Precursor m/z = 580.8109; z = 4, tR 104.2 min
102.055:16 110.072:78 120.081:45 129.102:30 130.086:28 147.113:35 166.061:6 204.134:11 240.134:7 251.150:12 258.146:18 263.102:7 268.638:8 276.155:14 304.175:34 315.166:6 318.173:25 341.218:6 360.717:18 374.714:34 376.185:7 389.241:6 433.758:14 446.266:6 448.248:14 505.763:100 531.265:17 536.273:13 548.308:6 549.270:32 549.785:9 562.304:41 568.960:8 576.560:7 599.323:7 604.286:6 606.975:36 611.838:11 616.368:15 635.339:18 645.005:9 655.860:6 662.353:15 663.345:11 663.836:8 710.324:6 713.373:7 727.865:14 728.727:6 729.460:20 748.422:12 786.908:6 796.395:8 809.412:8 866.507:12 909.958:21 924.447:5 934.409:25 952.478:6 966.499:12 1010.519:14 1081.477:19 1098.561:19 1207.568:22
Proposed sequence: HGRGQVLFDLVCEHLNLLEK [0.99]
Modified residues: none; Molecular formula: C103H166N30O29S; Theoretical neutral mass: 2319.2158 Da; Precursor error: -0.5 ppm; Bonds covered: 15 of 19; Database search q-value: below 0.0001; Protein match: Band 4.1-like protein 1 (Epb41l1, Q9Z2H5); Protein positions: 116-135; Observed mass: 2319.214 Da; Order taken from the database: H1-Q5
Labelled peaks:
- 505.763: b9²⁺
- 110.072: H immonium
- 120.081: F immonium
- 562.304: b10²⁺
- 606.975: b16³⁺
- 147.113: y1
- 374.714: b7²⁺
- 129.102: y1-H2O
- 130.086: y1-NH3
- 318.173: b6²⁺
- 909.958: b16²⁺
- 1098.561: y9
- 258.146: y2-H2O
- 635.339: b6
- 531.265: b14³⁺
- 102.055: E immonium
- 616.368: y5
- 433.758: y7²⁺
- 727.865: b13²⁺
- 448.248: b8²⁺
- 276.155: y2
- 1010.519: b9
- 536.273: b5
- 866.507: y7
- 251.150: internal-HL
- 966.499: b17²⁺
- 748.422: b7
- 663.345: b12²⁺
- 611.838: b11²⁺
- 549.785: y9²⁺
- 268.638: b5²⁺
- 568.960: b15³⁺
- 796.395: b14²⁺
- 376.185: internal-LFD
- 713.373: y12²⁺
- 599.323: y10²⁺
- 263.102: internal-FD
- 576.560: prec-NH3⁴⁺
- 341.218: internal-QVL
- 389.241: y3
- 655.860: y11²⁺
- 786.908: y13²⁺

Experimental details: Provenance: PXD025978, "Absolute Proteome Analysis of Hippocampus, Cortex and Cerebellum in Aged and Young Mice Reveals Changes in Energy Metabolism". Sample source (organism): Mus musculus. Sample details: strain: C57BL/10J; extract: SDS lysate, MED FASP LysC and trypsin digest. Peptides were generated by digestion with trypsin. Spectra from Q Exactive HF, fragmentation method HCD.